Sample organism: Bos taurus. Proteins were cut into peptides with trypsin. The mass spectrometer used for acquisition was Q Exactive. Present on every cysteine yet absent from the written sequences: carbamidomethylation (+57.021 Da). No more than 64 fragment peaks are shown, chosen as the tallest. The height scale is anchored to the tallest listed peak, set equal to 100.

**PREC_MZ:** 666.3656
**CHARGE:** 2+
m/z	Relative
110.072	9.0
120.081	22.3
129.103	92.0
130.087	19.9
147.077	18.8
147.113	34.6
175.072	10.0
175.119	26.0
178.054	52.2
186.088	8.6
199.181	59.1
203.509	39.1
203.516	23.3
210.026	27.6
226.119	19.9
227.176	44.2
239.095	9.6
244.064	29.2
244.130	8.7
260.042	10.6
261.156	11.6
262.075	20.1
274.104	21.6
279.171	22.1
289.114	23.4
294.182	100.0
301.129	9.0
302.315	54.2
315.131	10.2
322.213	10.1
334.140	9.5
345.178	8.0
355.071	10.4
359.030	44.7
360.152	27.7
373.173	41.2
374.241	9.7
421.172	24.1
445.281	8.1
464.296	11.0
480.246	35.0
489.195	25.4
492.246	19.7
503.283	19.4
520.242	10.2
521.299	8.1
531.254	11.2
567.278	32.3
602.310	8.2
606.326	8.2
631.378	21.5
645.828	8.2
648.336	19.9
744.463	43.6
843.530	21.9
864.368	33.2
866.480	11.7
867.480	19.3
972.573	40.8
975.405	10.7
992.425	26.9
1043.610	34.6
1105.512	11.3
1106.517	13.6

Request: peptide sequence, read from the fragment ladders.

With a charge of 2+, the precursor at m/z 666.3656 amounts to 1330.717 Da as a neutral molecule.

In the y series, reading runs from the C-terminus and begins at water plus a proton (19.018):
y1 147.113: +128.095 = K
y2 261.156: +114.043 = N
y3 374.241: +113.085 = L/I
y4 503.283: +129.042 = E
y5 631.378: +128.095 = K
y6 744.463: +113.085 = L/I
y7 843.530: +99.067 = V
y8 972.573: +129.043 = E
y9 1043.610: +71.037 = A
From the last y ion to the whole peptide (MH+): 288.11 = possibly C(+57.02) + K

Start at 1.007 (a proton) and follow the b series from the N-terminus:
b2 175.072: +174.065 = possibly S + S
b3 289.114: +114.042 = N
b4 360.152: +71.038 = A
b5 489.195: +129.043 = E

The steps fix <174.065>NAEVLKELNK, where a mass stands for residues that they leave open. Each L may be isoleucine.

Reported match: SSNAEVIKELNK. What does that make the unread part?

The gap of 174.065 is SS, calculated 174.064.
Total: 1330.709 Da calculated, 1330.717 Da from the precursor.

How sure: very high, 99%
Annotated peaks:
y1: 147.113
y2: 261.156
y3: 374.241
y4: 503.283
y5: 631.378
y6: 744.463
y7: 843.530
y8: 972.573
y9: 1043.610
b2: 175.072
b3: 289.114
b4: 360.152
b5: 489.195
y1-H2O: 129.103
y1-NH3: 130.087
y2-NH3: 244.130
a2: 147.077
internal-NAE: 315.131